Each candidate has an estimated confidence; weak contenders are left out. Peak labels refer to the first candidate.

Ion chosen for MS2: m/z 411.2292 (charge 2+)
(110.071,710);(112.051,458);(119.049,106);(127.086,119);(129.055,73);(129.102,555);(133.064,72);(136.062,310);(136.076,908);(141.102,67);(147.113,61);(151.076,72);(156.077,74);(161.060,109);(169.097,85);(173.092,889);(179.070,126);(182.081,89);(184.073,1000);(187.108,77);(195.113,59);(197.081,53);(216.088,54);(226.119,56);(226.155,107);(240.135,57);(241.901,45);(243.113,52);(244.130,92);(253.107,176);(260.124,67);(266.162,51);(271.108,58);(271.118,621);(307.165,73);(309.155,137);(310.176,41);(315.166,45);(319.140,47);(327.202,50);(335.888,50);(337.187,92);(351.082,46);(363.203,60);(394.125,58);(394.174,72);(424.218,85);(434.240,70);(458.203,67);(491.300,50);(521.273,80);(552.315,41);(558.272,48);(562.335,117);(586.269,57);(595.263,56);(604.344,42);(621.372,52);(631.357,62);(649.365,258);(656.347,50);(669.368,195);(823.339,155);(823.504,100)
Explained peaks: {"y(2) +PG": 173.09, "y(3) +S": 260.12, "b(2) +KP": 226.16, "b(5) +PPA": 491.30, "b(6) +A": 562.34, "b(7) +S": 649.37, "b(7)-H2O": 631.36, "a(7)": 621.37}
Matches:
1) KPPPAASPG | 95%
Modifications: none; Calculated monoisotopic mass: 820.4443 Da; Explained intensity: 16%; Bonds covered: 4 of 8; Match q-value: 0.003; Taxon: Homo sapiens; Precursor neutral mass: 820.444 Da; Residues whose order the peaks leave open: K1-P2, P3-A5, P8-G9

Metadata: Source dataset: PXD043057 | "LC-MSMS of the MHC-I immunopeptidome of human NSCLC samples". Biological source: Homo sapiens. Recorded for this sample: material: lung tumor tissue; clinical group: non-small cell lung carcinoma; extract: MHC class I immunoprecipitation (W6/32), eluted peptides. The peptides went into the measurement without being digested by a protease. The peptides were measured on orbitrap.